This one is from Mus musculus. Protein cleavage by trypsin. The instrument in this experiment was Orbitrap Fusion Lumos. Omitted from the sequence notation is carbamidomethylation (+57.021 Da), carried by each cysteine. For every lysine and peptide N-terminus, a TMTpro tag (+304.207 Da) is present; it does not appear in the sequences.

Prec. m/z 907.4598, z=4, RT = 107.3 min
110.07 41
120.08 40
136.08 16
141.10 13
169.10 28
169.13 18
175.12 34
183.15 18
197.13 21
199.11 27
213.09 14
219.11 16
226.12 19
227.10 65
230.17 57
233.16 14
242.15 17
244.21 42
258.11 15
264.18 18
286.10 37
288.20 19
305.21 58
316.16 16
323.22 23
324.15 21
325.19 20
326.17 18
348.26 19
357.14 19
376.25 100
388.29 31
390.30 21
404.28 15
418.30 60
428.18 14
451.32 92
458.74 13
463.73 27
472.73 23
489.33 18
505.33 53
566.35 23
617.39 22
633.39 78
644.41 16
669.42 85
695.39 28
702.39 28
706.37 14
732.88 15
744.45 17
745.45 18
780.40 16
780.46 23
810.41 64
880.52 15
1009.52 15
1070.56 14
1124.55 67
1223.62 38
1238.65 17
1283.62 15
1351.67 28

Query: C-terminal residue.
Lysine, symbol K.

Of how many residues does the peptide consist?
26 residues.

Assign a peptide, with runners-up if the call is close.
TVQFNDDVQIETIEPEPEPAFIDEDK
Match confidence: confident

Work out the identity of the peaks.
- 120.08: imm. F
- 305.21: cleaved tag
- 316.16: internal PAF
- 324.15: internal PEP
- 451.32: y1
- 505.33: b2
- 566.35: y2
- 633.39: b3
- 695.39: y3
- 732.88: y10^2
- 780.46: b4
- 810.41: y4
- 1009.52: b6
- 1070.56: y6
- 1124.55: b7
- 1223.62: b8
- 1238.65: y8
- 1351.67: b9

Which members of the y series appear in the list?
y1, y2, y3, y4, y6, y8 and y10.

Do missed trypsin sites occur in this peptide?
The peptide contains none.

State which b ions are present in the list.
b2, b3, b4, b6, b7, b8 and b9.

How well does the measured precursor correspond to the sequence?
The computed m/z is 907.4616; the error is therefore -2.0 ppm.